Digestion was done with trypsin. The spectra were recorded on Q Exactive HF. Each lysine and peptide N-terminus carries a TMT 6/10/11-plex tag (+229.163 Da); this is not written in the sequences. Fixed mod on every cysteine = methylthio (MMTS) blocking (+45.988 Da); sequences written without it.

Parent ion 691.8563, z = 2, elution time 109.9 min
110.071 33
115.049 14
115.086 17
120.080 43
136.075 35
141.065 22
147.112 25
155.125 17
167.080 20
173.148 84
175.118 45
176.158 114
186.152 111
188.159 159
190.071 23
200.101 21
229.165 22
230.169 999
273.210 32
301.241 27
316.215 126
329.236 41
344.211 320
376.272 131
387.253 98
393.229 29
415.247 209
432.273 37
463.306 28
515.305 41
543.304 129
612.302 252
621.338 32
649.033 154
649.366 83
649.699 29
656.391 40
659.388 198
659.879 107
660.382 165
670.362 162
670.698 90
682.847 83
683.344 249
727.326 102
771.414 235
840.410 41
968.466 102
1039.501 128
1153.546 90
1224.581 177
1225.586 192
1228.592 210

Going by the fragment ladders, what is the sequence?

The 2+ precursor ion, m/z 691.8563, has neutral mass 1381.698 Da.

Series: y; read from: C-terminus; start: water plus a proton (19.018):
y1 376.272: +357.254 = K(+229.16)
y2 463.306: +87.034 = S
y3 612.302: +148.996 = C(+45.99)
y4 727.326: +115.024 = D
y5 840.410: +113.084 = L/I
y6 968.466: +128.056 = Q
y7 1039.501: +71.035 = A
Step from the final y ion to the whole peptide (MH+): 343.20 = N with the terminal +229.16

b series, N-terminal end first, starting from the mass of a proton (1.007):
b1 344.211: +343.204 = N with the terminal +229.16
b2 415.247: +71.036 = A
b3 543.304: +128.057 = Q
b4 656.391: +113.087 = L/I
b5 771.414: +115.023 = D
What is left from the last b ion to MH+ less water: 593.28 = a stretch of undetermined residues

matched_peptide = NAQLDCSK; calculated_mass = 1381.710 Da. The mass differences alone cannot distinguish L from I.

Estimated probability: 99%
Assigned peaks: 376.272 = y1+ +K, 463.306 = y2+ +S, 612.302 = y3+ +C, 727.326 = y4+ +D, 840.410 = y5+ +L, 968.466 = y6+ +Q, 1039.501 = y7+ +A, 344.211 = b1+ +N, 415.247 = b2+ +A, 543.304 = b3+ +Q, 656.391 = b4+ +L, 771.414 = b5+ +D, 316.215 = a1+, 387.253 = a2+, 515.305 = a3+, 682.847 = p-H2O++, 683.344 = p-NH3++, 230.169 = tag ion